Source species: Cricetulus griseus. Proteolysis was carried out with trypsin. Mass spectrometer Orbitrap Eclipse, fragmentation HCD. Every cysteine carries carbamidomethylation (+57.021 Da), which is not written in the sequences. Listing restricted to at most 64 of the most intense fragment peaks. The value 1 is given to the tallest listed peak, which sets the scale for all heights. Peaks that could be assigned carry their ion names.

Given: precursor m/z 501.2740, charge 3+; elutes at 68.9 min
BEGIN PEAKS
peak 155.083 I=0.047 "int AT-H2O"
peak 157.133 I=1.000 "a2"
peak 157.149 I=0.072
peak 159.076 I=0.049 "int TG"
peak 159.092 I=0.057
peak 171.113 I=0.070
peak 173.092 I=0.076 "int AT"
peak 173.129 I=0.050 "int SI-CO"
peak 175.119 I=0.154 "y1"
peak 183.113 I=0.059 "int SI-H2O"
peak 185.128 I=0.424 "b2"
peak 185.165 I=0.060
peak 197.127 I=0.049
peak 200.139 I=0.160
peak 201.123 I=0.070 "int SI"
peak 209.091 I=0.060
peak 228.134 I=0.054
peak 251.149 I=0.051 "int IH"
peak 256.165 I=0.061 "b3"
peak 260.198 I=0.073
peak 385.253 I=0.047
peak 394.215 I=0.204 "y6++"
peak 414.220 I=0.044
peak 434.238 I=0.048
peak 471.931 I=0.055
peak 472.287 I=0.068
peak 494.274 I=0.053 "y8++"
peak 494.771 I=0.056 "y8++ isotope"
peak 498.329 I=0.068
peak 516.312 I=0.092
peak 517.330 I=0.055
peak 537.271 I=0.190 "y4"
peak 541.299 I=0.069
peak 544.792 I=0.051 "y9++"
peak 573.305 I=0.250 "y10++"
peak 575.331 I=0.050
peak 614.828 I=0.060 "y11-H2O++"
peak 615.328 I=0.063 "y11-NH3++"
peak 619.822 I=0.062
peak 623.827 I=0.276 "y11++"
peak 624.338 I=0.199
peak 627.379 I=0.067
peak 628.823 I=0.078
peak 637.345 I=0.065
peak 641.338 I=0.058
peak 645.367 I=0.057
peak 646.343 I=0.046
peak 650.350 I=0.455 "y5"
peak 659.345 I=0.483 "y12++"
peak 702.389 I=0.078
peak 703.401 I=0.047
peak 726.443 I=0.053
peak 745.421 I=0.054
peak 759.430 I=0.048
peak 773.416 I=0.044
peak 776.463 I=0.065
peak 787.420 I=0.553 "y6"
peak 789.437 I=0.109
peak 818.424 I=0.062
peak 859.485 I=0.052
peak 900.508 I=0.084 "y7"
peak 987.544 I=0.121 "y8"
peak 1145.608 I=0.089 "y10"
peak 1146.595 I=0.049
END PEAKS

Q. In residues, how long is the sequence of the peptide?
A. 14 residues in total.

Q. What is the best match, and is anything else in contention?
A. ALATGTSIHLFNTR
How sure: high

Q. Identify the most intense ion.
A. You are looking at a2 at m/z 157.133, which corresponds to the first 2 residues (AL), charge 1+, minus CO.